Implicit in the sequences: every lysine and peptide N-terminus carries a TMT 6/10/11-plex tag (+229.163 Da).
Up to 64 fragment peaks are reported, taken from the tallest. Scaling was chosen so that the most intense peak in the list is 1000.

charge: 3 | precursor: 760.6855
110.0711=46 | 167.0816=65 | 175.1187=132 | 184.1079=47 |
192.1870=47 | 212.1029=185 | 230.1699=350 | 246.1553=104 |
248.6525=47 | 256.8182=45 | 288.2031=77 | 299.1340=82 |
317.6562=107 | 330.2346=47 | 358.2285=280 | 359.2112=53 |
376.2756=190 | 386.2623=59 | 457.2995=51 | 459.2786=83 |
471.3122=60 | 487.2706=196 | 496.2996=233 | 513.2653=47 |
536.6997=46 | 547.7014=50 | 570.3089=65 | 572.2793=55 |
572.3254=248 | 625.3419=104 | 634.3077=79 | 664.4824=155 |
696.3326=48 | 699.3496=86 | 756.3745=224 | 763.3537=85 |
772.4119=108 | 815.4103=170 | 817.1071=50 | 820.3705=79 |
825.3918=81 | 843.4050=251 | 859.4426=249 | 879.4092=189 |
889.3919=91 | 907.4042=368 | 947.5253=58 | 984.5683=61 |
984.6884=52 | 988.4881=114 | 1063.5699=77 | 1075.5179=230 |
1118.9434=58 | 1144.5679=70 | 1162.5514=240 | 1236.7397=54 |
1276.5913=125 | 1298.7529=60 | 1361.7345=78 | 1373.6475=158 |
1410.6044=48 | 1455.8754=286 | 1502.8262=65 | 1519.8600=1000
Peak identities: 907.4042 = b6; 230.1699 = whole tag; 843.4050 = b6-CH4SO; 859.4426 = y7; 1162.5514 = y10; 496.2996 = y4; 1075.5179 = y9; 756.3745 = b5-CH4SO; 487.2706 = b2; 879.4092 = a6; 1373.6475 = y12; 175.1187 = y1; 1276.5913 = y11; 988.4881 = y8; 772.4119 = y6; 625.3419 = y5; 246.1553 = y2; 889.3919 = b6-H2O; 699.3496 = b4-CH4SO; 763.3537 = b4; 459.2786 = a2; 299.1340 = internal SPN; 634.3077 = b3; 820.3705 = b5; 570.3089 = b3-CH4SO; 359.2112 = b1; 248.6525 = y4^2; 110.0711 = imm H
Sequence: EQM(ox)EGSPNSSESFEHIAR (confidence 0.99)
Error: +0.9 ppm
Source protein: Proline rich coiled-coil 2C (PRRC2C, A0A8C0SKS8)
Protein positions: 777-794
Taxon: Canis lupus
Order taken from the database: H15-I16

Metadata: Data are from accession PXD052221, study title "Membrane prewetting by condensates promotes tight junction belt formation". The sample originates from Canis lupus familiaris. Recorded for this sample: strain: MDCK-II. Proteins were proteolysed with trypsin. The peptides were measured on Orbitrap Fusion Lumos.